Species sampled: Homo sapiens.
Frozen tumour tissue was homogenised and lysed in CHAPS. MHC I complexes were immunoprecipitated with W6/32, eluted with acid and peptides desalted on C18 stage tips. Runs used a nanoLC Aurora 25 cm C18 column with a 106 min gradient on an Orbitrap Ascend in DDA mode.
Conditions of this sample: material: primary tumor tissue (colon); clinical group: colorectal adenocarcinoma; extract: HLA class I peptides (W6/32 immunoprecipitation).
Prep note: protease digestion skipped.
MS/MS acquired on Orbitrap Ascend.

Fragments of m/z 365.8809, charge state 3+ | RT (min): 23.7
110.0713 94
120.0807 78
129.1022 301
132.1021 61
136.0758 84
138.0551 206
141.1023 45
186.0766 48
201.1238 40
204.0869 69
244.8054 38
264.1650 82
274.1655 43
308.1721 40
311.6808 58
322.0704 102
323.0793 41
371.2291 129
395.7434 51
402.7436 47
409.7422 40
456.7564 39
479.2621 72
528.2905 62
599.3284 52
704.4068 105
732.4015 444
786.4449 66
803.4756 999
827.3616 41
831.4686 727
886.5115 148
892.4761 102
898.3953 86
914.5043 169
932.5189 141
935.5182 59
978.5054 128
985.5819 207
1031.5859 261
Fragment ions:
  132.1021 y1 +L
  395.7434 b7++
  201.1238 y2-H2O
Proposed peptide: RPRPVSPSSL, toss-up, 60%
Observed mass: 1094.621 Da